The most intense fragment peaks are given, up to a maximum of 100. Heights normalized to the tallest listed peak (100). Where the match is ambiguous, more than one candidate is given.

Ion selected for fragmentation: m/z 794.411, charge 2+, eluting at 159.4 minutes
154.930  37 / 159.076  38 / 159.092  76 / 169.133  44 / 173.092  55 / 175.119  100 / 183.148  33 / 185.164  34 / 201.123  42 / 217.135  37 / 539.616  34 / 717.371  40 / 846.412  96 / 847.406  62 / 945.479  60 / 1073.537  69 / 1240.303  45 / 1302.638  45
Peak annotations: 175.119 -> y1 | 717.371 -> y6 | 846.412 -> y7 | 945.479 -> y8 | 1073.537 -> y9 | 1302.638 -> y11 | 173.092 -> b2 | 159.092 -> imm W
Rank 1: TALTQQVEAGDIWR
Conf.: almost certain
Molecular formula: C69H110N20O23 | Theoretical neutral mass: 1586.8053 Da | Share of listed intensity explained: 57% | Backbone bonds with an ion: 7 of 13 | Protein's organism: Cupriavidus metallidurans | Precursor neutral mass: 1586.807 Da | Cleavage: one end was not made by the enzyme | Order not fixed by the main ion series: T1-A2, T4-Q5, A9-W13

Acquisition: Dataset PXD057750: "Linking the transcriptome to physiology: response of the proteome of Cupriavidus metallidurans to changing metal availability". The sample comes from Cupriavidus metallidurans CH34. The peptides result from digestion with trypsin. Precursors were fragmented using HCD; instrument: Orbitrap Exploris 480.